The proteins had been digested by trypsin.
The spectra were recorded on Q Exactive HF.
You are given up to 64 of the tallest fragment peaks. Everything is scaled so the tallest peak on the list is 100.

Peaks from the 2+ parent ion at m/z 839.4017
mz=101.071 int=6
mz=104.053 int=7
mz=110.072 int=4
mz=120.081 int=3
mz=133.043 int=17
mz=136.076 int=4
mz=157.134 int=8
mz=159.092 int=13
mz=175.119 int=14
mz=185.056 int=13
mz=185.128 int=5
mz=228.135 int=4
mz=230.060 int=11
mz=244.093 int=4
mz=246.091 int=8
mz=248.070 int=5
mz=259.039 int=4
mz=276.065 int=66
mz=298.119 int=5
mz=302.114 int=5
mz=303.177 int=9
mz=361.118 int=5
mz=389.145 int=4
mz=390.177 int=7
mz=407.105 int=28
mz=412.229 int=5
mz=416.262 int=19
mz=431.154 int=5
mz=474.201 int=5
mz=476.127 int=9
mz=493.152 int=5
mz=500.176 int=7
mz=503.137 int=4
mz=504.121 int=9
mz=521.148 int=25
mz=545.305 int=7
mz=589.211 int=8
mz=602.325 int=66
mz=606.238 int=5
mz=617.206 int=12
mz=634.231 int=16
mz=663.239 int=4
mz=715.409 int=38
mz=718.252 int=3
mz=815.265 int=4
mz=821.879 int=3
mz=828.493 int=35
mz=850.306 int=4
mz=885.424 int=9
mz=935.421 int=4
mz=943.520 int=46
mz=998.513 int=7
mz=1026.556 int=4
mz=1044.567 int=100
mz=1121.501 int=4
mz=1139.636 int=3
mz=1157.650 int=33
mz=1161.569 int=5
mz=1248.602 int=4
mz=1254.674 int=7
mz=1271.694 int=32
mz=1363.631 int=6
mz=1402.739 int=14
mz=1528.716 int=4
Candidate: C(cam)DMNLTDLLGELQR
Match probability: 99%
Also possible: -
Modified residues: carbamidomethylation on C1 | Calculated mass: 1676.7862 Da | Mass error: +1.6 ppm | Matched intensity: 79% | Order not fixed by the main ion series: C1-D2
Annotated peaks: 101.071 -> Q immonium, 104.053 -> M immonium, 133.043 -> a1, 175.119 -> y1, 228.135 -> internal NL, 246.091 -> internal MN, 248.070 -> a2, 276.065 -> b2, 303.177 -> y2, 361.118 -> internal DMN, 407.105 -> b3, 416.262 -> y3, 474.201 -> internal DMNL, 493.152 -> a4, 503.137 -> b4-H2O, 504.121 -> b4-NH3, 521.148 -> b4, 545.305 -> y4, 602.325 -> y5, 606.238 -> a5, 617.206 -> b5-NH3, 634.231 -> b5, 715.409 -> y6, 718.252 -> b6-NH3, 828.493 -> y7, 850.306 -> b7, 943.520 -> y8, 1026.556 -> y9-H2O, 1044.567 -> y9, 1139.636 -> y10-H2O, 1157.650 -> y10, 1254.674 -> y11-NH3, 1271.694 -> y11, 1402.739 -> y12